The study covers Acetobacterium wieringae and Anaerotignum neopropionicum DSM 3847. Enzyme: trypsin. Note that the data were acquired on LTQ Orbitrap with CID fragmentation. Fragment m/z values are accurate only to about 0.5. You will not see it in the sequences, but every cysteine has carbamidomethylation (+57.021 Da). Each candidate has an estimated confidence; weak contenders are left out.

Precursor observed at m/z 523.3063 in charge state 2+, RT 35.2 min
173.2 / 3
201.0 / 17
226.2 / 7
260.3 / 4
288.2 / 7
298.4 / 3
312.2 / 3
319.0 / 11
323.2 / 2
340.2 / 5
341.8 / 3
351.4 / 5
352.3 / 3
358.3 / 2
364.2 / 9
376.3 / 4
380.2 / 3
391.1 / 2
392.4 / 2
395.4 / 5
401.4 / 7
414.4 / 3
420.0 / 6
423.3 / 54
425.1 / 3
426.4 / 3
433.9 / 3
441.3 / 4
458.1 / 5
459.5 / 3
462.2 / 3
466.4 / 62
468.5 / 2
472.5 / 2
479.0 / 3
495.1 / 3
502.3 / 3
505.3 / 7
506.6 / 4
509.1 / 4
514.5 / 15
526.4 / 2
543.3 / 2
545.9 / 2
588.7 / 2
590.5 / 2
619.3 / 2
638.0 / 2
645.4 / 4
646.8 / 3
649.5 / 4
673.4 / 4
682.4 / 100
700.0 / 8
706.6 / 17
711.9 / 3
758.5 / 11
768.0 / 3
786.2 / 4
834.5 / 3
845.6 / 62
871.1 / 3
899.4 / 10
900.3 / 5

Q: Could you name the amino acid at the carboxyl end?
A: Arginine, R.

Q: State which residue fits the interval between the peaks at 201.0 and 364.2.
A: The observed gap, 163.2, agrees with the residue mass of tyrosine (Y), 163.1.

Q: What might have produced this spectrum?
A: AEYPLAIIR - secure, 99%

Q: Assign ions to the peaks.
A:
  288.2 y2
  401.4 y3
  682.4 y6
  845.6 y7
  423.3 y7++
  201.0 b2
  364.2 b3
  645.4 b6
  758.5 b7
  173.2 a2
  514.5 precursor-H2O++

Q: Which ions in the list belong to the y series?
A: y2, y3, y6 and y7.

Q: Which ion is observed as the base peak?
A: m/z 682.4, ion y6, the last 6 residues (PLAIIR), charge 1+.